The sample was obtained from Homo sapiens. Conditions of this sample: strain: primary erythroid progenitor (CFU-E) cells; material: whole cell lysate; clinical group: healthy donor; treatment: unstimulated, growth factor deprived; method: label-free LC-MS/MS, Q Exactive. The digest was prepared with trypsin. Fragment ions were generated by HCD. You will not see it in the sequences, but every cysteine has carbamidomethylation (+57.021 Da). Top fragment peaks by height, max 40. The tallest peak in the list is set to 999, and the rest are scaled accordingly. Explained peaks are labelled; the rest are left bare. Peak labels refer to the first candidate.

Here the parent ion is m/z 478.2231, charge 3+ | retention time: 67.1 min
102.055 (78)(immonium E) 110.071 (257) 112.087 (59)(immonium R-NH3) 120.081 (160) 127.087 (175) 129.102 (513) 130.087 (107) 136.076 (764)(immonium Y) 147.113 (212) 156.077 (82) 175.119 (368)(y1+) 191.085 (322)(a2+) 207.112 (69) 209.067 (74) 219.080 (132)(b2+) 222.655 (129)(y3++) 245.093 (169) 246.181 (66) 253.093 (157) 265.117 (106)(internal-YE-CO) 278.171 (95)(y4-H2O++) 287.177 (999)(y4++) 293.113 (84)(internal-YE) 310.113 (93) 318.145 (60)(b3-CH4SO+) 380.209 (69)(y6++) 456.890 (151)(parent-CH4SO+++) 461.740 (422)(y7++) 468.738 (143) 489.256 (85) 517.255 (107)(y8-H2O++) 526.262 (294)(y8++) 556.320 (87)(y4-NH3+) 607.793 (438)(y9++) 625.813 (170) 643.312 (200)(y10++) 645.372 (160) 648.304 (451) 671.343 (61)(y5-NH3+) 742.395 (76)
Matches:
* M[+15.9949]AYEYADERLR, probability 99%
Modified residues: oxidation on M1
Chemical formula: C61H93N17O21S
Theoretical neutral mass: 1431.6453 Da
Share of listed intensity explained: 61%
Backbone bonds with an ion: 8 of 10
Species: Homo sapiens
Residues whose order the peaks leave open: A6-D7, R9-L10